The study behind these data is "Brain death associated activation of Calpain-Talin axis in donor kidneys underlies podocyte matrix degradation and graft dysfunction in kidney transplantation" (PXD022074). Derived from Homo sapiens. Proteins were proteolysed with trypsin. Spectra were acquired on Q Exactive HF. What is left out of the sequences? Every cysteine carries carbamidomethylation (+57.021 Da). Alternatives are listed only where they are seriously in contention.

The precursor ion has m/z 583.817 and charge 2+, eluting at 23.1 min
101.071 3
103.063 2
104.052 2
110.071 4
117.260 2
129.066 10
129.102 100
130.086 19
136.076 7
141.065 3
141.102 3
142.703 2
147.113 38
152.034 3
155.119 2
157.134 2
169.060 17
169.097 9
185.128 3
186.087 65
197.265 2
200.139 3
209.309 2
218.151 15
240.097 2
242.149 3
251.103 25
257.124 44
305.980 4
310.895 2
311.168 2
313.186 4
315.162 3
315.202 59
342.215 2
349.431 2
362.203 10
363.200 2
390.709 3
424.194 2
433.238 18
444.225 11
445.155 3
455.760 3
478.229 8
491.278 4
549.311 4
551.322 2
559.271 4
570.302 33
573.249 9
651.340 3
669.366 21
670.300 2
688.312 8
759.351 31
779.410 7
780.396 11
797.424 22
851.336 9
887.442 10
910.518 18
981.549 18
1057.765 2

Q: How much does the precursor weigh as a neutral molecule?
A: 1165.619 Da. Working: subtract the proton mass 1.00728 from the m/z, then multiply by 2.

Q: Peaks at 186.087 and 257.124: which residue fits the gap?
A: A difference of 71.037 is observed; it matches alanine (A), residue mass 71.037.

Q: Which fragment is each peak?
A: 147.113: y1 +K, 218.151: y2 +A, 362.203: y4 +GS, 433.238: y5 +A, 570.302: y6 +H, 669.366: y7 +V, 797.424: y8 +Q, 910.518: y9 +L, 455.760: y9^2, 981.549: y10 +A, 491.278: y10^2, 186.087: b2 +GQ, 257.124: b3 +A, 129.102: y1-H2O, 130.086: y1-NH3, 200.139: y2-H2O, 779.410: y8-H2O, 780.396: y8-NH3, 390.709: y8-NH3^2, 169.060: b2-NH3, 240.097: b3-NH3, 129.066: AG internal, 157.134: AL-CO internal, 185.128: AL internal, 242.149: LQ internal, 313.186: QAL internal, 101.071: imm Q, 110.071: imm H

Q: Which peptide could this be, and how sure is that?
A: GQALQVHAGSAK (prob. 0.99)